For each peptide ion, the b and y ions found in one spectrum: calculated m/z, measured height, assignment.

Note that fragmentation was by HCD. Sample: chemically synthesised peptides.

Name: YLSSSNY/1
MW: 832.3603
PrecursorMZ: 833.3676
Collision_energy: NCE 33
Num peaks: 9
182.081 40 y1
277.155 999 b2
296.124 450 y2
364.187 390 b3
383.156 260 y3
451.219 60 b4
470.188 70 y4
538.251 70 b5
557.220 70 y5

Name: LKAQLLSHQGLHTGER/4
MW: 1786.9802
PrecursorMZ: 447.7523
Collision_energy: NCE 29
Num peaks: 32
175.119 228 y1
231.619 51 y4++
242.186 177 b2
277.687 38 b5++
300.148 152 y5++
313.223 38 b3
345.509 139 y9+++
356.690 25 y6++
361.183 215 y3
374.520 101 y10+++
385.201 114 y7++
412.214 101 y11+++
441.282 63 b4
449.230 126 y8++
449.909 114 y12+++
462.231 557 y4
492.595 164 y13+++
516.274 847 y14+++
517.760 506 y9++
538.814 101 b10++
554.366 164 b5
558.973 948 y15+++
561.276 999 y10++
599.290 202 y5
617.818 632 y11++
674.360 986 y12++
712.374 89 y6
738.389 101 y13++
754.482 38 b7
769.395 354 y7
773.908 139 y14++
897.454 215 y8

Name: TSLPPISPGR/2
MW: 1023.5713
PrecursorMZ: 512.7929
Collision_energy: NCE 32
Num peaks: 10
175.119 20 y1
189.087 50 b2
313.685 150 y6++
329.193 30 y3
362.211 999 y7++
416.225 50 y4
529.309 40 y5
626.362 260 y6
723.415 420 y7
836.499 20 y8

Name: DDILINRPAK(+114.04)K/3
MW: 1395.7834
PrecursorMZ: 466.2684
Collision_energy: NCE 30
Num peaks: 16
147.113 20 y1
231.061 150 b2
344.145 110 b3
357.224 20 y5++
389.251 40 y2
414.246 140 y6++
457.229 20 b4
470.788 599 y7++
527.330 999 y8++
557.341 70 y4
583.872 250 y9++
641.385 30 y10++
713.442 20 y5
827.485 110 y6
940.569 60 y7
1053.653 10 y8

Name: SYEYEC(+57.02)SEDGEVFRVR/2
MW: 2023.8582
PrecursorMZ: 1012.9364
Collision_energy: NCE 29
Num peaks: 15
175.119 250 y1
251.103 150 b2
274.187 90 y2
380.145 220 b3
577.357 60 y4
672.251 90 b5
677.314 300 y11++
741.836 60 y12++
823.367 420 y13++
862.489 999 y7
887.889 130 y14++
977.516 100 y8
1163.383 220 b9
1751.685 90 b14
1850.754 130 b15